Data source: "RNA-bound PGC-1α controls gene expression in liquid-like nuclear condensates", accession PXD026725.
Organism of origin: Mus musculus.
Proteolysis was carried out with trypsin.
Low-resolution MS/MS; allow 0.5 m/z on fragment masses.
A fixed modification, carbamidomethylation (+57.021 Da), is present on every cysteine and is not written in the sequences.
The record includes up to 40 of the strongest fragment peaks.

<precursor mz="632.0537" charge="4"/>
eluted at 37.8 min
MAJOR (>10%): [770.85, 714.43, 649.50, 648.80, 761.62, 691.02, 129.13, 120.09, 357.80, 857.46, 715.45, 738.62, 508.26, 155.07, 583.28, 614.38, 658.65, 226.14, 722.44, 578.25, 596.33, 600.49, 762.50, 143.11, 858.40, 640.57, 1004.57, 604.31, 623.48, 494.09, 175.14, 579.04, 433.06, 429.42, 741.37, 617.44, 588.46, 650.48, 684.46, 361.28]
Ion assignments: 175.14 (y1), 361.28 (y3), 617.44 (y6), 714.43 (y7), 357.80 (y7^2), 648.80 (y13^2), 433.06 (y13^3), 684.46 (y14^2), 761.62 (y16^2), 857.46 (b10), 429.42 (b10^2), 1004.57 (b11), 604.31 (a7), 120.09 (imm. F), 715.45 (y7 isotope), 858.40 (b10 isotope)
Likeliest peptide: GEHGPPGPAGFPGAPGQNGEPGAKGER - 90%
PTMs: none; Matched intensity: 41%; Protein match: Collagen alpha-1(III) chain (Col3a1, P08121); Position in protein: 800-826; Residues whose order the peaks leave open: G1-G10, P12-G13, P15-E20, G22-K24, G25-E26